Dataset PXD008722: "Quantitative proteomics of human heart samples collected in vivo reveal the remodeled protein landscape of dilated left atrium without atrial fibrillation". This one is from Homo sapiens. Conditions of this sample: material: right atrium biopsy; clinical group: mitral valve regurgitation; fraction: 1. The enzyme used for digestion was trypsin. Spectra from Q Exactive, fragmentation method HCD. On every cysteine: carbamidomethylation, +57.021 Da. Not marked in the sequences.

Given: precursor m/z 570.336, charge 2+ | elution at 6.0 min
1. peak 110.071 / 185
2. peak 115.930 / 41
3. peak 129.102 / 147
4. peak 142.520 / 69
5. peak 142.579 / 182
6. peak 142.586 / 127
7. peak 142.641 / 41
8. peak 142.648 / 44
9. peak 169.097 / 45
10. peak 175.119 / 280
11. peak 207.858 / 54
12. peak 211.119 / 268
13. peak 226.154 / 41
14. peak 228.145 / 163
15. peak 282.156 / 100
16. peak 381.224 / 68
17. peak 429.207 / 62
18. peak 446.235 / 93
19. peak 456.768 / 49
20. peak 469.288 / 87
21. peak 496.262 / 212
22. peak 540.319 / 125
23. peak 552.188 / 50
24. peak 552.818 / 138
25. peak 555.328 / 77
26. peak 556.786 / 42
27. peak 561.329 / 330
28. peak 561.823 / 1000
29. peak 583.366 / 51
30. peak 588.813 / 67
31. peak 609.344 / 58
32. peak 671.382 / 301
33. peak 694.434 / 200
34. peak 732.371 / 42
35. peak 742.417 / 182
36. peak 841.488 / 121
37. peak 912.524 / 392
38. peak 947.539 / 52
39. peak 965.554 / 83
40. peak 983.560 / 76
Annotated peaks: int(AP) = 169.097, y1+ = 175.119, b2-NH3+ = 211.119, int(PK) = 226.154, b2+ = 228.145, b3-NH3+ = 282.156, b4-NH3+ = 381.224, y4-NH3+ = 429.207, y4+ = 446.235, y9++ = 456.768, b5+ = 469.288, precursor-H2O++ = 561.329, precursor-NH3++ = 561.823, y6+ = 671.382, b7+ = 694.434, y7+ = 742.417, y8+ = 841.488, y9+ = 912.524, b10-H2O+ = 947.539, b10+ = 965.554
Leading candidate: ARAVAPKPSSR (prob. 0.99)
Formula: C48H86N18O14; Explained intensity: 68%; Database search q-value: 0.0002; Source protein: NADH dehydrogenase [ubiquinone] iron-sulfur protein 7, mitochondrial (NDUFS7, O75251); Position in protein: 49-59; Taxon: Homo sapiens; Precursor neutral mass: 1138.657 Da; Order taken from the database: A1-R2, P6-K7, P8-S10